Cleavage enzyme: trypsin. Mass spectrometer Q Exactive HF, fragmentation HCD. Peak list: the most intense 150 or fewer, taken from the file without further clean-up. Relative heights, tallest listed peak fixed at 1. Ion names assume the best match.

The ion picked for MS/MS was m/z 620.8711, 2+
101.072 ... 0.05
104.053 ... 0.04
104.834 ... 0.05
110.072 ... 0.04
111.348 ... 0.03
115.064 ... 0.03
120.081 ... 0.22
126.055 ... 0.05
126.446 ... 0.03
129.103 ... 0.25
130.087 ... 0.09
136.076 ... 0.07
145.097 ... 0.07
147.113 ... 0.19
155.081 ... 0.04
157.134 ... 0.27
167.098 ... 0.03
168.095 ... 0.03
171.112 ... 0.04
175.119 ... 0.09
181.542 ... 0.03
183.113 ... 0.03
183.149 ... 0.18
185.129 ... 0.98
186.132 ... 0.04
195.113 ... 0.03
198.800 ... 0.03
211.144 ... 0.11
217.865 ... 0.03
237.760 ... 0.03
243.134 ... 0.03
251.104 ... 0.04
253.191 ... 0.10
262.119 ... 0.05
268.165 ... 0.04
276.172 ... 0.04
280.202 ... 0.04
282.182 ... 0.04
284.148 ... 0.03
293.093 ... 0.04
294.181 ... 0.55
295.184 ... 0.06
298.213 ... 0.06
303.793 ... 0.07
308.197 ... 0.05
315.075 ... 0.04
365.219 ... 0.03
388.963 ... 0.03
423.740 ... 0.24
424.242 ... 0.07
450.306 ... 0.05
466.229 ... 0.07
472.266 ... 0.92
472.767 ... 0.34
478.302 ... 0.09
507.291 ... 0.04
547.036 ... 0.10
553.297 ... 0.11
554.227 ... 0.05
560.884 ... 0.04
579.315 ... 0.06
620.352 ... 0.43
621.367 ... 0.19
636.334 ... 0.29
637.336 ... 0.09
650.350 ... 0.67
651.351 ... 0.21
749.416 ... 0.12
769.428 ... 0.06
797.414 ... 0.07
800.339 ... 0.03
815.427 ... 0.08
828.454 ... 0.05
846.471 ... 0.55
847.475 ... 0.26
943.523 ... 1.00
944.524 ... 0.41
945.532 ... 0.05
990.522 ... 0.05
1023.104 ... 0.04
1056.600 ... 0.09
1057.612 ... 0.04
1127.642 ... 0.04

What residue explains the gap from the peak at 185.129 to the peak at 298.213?
The residue mass of leucine or isoleucine (L/I) is 113.084, which matches the gap of 113.084.

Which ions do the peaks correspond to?
y1 +K at 147.113 | y2 +F at 294.181 | y4 +GD at 466.229 | y5 +L at 579.315 | y6 +G at 636.334 | y7 +I at 749.416 | y8 +P at 846.471 | y8++ at 423.740 | y9 +P at 943.523 | y9++ at 472.266 | y10 +L at 1056.600 | y11 +A at 1127.642 | b2 +IA at 185.129 | b3 +L at 298.213 | y1-H2O at 129.103 | y1-NH3 at 130.087 | y2-H2O at 276.172 | y8-H2O at 828.454 | b3-H2O at 280.202 | a2 at 157.134 | internal IG at 171.112 | internal LP-CO at 183.149 | internal PP at 195.113 | internal LP at 211.144 | internal PIG at 268.165 | internal ALP at 282.182 | internal LPP at 308.197 | internal PPIG at 365.219 | internal PPIGL at 478.302 | internal PIGLGD at 553.297 | imm. F at 120.081 | b2 isotope at 186.132 | y2 isotope at 295.184 | y8++ isotope at 424.242 | y9++ isotope at 472.767 | y6 isotope at 637.336 | y8 isotope at 847.475 | y9 isotope at 944.524 | y9 2nd isotope at 945.532 | y10 isotope at 1057.612

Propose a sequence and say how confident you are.
IALPPIGLGDFK (99%)

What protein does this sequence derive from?
Core histone macro-H2A.1-like (LOC116294174, A0A6P8HPR2, Actinia tenebrosa), residues 312 to 323.